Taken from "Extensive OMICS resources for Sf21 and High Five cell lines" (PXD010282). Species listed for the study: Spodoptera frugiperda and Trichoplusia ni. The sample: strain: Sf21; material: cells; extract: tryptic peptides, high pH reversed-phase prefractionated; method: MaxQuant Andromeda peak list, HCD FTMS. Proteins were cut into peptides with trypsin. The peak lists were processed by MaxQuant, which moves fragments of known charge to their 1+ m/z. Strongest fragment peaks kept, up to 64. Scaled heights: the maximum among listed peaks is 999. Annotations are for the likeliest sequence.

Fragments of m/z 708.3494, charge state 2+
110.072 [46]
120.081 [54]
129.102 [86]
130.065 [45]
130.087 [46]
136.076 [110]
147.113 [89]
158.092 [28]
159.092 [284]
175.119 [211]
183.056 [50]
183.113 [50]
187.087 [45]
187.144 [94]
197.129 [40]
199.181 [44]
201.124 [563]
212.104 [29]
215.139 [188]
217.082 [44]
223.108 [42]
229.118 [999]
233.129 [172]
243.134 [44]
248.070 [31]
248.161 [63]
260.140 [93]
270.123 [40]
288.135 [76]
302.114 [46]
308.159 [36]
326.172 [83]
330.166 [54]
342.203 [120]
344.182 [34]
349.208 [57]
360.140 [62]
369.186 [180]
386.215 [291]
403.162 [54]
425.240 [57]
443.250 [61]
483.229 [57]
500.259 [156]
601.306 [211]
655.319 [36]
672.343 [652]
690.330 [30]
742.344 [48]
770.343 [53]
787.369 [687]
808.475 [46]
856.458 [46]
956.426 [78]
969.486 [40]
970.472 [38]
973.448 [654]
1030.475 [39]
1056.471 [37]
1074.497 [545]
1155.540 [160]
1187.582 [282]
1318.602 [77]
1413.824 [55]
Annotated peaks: 175.119: y1+ +R; 386.215: y3+ +PN; 500.259: y4+ +N; 601.306: y5+ +T; 672.343: y6+ +A; 787.369: y7+ +D; 973.448: y8+ +W; 1074.497: y9+ +T; 1187.582: y10+ +L; 229.118: b2+ +VE; 342.203: b3+ +L; 443.250: b4+ +T; 1030.475: b9+; 158.092: y1-NH3+; 369.186: y3-NH3+; 483.229: y4-NH3+; 655.319: y6-NH3+; 770.343: y7-NH3+; 956.426: y8-NH3+; 425.240: b4-H2O+; 201.124: a2+; 187.144: LT-CO internal; 197.129: LT-H2O internal; 212.104: NP internal; 215.139: LT internal; 243.134: EL internal; 260.140: TW-CO internal; 270.123: TW-H2O internal; 288.135: TW internal; 302.114: WD internal; 326.172: ELT-H2O internal; 344.182: ELT internal; 403.162: TWD internal; 159.092: W immonium
Peptide candidates:
1. VELTWDATNPNR	0.99
PTMs: none
Molecular formula: C61H94N18O21
Mass error: +0.1 ppm
Share of listed intensity explained: 80%
Precursor neutral mass: 1414.684 Da
Stretches of unproven order: V1-E2, P10-N11